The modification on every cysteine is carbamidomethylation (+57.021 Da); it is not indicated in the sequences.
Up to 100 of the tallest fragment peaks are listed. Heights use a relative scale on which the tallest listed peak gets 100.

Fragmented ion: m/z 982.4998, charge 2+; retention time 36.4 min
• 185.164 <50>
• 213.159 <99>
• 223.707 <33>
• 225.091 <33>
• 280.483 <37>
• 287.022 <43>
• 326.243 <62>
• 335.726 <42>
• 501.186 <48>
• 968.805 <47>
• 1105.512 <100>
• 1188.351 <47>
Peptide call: LVIATM[Oxidation]TIEEINSDRDK (about even)
Precursor neutral mass: 1962.985 Da
Assignments: 185.164 a2, 213.159 b2, 326.243 b3, 1105.512 y9

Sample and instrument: Species of origin: Flavobacterium johnsoniae UW101. The sample: strain: UW101; extract: SDS-PAGE gel bands, trypsin digest. Proteolysis was carried out with trypsin. Acquisition instrument: Orbitrap Fusion Lumos.